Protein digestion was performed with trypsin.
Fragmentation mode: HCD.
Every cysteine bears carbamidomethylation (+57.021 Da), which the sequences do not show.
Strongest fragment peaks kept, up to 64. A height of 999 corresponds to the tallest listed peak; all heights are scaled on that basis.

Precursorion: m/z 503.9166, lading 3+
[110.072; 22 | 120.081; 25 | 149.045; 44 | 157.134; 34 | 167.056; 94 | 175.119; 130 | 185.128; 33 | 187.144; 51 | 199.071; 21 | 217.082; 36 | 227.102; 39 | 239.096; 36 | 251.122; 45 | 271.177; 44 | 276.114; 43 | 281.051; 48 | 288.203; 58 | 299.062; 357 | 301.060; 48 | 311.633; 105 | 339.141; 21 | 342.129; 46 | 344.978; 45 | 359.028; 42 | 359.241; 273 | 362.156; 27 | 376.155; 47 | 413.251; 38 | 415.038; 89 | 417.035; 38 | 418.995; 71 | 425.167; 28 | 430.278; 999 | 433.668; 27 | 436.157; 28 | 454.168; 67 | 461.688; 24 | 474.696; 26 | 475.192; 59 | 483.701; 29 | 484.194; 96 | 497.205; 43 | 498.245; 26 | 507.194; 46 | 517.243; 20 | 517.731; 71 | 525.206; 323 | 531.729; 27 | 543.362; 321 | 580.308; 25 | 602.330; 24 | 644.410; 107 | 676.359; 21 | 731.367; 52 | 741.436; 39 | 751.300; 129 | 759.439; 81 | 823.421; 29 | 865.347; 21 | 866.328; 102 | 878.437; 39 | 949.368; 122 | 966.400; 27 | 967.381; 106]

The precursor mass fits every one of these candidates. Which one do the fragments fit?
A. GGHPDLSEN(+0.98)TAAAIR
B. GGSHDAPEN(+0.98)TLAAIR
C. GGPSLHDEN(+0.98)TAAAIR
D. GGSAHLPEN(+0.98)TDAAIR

B, GGSHDAPEN(+0.98)TLAAIR. Matched b and y ions per candidate: 4 for A, 17 for B, 4 for C and 4 for D.

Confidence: 0.99
Peak annotations: 175.12: y1, 288.20: y2, 359.24: y3, 430.28: y4, 543.36: y5, 644.41: y6, 759.44: y7, 339.14: b4, 454.17: b5, 525.21: b6, 311.63: b7++, 751.30: b8, 376.16: b8++, 866.33: b9, 433.67: b9++, 967.38: b10, 484.19: b10++, 271.18: y2-NH3, 413.25: y4-NH3, 436.16: b5-H2O, 507.19: b6-H2O, 949.37: b10-H2O, 475.19: b10-H2O++, 531.73: b11-H2O++, 157.13: int. LA-CO, 185.13: int. LA, 199.07: int. N(+0.98)T-H2O, 217.08: int. N(+0.98)T, 227.10: int. PE, 342.13: int. PEN(+0.98), 110.07: immonium H